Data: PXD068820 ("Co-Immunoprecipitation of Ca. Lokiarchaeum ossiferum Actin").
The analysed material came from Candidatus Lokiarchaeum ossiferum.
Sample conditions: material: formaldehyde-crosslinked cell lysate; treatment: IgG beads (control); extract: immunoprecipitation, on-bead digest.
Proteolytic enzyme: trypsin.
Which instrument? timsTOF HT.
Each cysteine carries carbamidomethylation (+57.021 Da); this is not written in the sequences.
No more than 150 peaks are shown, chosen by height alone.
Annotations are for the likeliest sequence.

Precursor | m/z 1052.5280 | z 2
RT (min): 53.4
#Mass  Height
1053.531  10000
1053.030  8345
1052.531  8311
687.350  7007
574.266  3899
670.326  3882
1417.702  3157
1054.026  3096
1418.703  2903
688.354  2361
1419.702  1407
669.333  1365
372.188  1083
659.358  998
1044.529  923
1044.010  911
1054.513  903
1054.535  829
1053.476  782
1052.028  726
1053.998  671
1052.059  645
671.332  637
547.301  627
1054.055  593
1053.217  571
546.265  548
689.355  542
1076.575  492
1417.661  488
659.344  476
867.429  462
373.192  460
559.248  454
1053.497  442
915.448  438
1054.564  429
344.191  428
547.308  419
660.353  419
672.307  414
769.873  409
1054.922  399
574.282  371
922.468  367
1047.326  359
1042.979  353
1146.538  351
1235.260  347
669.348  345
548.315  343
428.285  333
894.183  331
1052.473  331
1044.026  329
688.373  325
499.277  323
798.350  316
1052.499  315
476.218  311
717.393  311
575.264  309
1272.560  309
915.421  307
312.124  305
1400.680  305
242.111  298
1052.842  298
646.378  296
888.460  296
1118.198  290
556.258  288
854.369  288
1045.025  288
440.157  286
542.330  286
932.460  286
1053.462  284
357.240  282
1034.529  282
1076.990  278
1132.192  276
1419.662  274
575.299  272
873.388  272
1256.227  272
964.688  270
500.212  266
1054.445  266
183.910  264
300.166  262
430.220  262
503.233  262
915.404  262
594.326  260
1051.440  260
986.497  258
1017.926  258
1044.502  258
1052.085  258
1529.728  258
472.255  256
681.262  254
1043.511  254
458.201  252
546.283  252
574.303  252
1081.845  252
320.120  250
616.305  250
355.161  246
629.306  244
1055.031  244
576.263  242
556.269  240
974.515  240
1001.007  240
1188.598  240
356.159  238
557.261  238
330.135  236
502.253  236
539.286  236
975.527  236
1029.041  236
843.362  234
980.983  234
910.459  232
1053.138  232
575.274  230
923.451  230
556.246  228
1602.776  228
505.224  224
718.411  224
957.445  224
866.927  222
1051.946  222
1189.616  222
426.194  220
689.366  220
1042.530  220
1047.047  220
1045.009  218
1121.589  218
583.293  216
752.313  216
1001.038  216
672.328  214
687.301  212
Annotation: 547.308 = y5, 646.378 = y6, 974.515 = y10, 1189.616 = y12, 1417.702 = y14, 866.927 = y17 2+, 372.188 = b4, 503.233 = b5, 574.266 = b6, 687.350 = b7, 915.448 = b9, 1400.680 = y14-NH3, 986.497 = y20-H2O 2+, 355.161 = b4-NH3, 556.258 = b6-H2O, 670.326 = b7-NH3, 344.191 = a4, 659.358 = a7, 1043.511 = precursor-H2O 2+, 1044.010 = precursor-NH3 2+, 1052.531 = precursor 2+, 373.192 = int. GIMA, 575.264 = b6 isotope, 576.263 = b6 2nd isotope, 671.332 = b7-NH3 isotope, 688.354 = b7 isotope, 689.355 = b7 2nd isotope, 975.527 = y10 isotope, 1044.502 = precursor-NH3 2+ isotope, 1045.009 = precursor-NH3 2+ 2nd isotope, 1053.030 = precursor 2+ isotope, 1418.703 = y14 isotope, 1419.702 = y14 2nd isotope
Putative peptide: NSGIMALPMNTGAEAVETGLK
Confidence in the match: 90%
Other possibilities: -
Modified residues: none | Monoisotopic mass: 2103.0340 Da | Precursor mass error: +3.5 ppm | Matched intensity: 50% | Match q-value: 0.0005 | Protein: ornithine aminotransferase (NEF87_004673, A0ABY6HXY3) | Species: Candidatus Lokiarchaeum | Precursor neutral mass: 2103.041 Da | Stretches of unproven order: N1-I4, P8-M9, N10-T11, G12-A15, E17-K21